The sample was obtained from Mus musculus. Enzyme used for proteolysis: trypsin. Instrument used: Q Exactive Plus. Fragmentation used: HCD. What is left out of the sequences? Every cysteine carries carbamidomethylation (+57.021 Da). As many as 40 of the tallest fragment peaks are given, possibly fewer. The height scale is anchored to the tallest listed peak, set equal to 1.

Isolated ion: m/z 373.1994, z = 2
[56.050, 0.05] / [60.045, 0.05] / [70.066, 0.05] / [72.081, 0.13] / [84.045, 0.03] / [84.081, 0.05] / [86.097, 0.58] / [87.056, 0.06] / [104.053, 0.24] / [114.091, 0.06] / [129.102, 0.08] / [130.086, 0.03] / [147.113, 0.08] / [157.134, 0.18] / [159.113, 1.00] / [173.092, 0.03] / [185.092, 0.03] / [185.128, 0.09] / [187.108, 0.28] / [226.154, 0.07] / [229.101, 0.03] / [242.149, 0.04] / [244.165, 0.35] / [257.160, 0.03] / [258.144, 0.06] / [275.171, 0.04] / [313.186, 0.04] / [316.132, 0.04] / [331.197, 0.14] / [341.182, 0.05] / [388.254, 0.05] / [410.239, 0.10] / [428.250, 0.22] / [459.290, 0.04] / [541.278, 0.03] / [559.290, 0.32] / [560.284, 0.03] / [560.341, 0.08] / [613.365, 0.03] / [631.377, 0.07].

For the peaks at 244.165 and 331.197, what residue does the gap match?
The step is 87.032; serine (S) has residue mass 87.032 and matches it.

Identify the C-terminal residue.
Lysine, K.

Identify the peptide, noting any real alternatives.
SVMPSPK (0.99)

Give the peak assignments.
{"y1": 147.113, "y2": 244.165, "y3": 331.197, "y4": 428.250, "y5": 559.290, "b2": 187.108, "y1-H2O": 129.102, "y1-NH3": 130.086, "y2-H2O": 226.154, "y3-H2O": 313.186, "y4-H2O": 410.239, "y5-H2O": 541.278, "a1": 60.045, "a2": 159.113, "internal-PS": 185.092, "internal-MP": 229.101, "internal-MPS": 316.132, "imm P": 70.066, "imm V": 72.081, "imm K-NH3": 84.081, "imm M": 104.053}

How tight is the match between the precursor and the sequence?
That is an error of +0.3 ppm, since the calculated m/z is 373.1993.

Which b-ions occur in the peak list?
b2.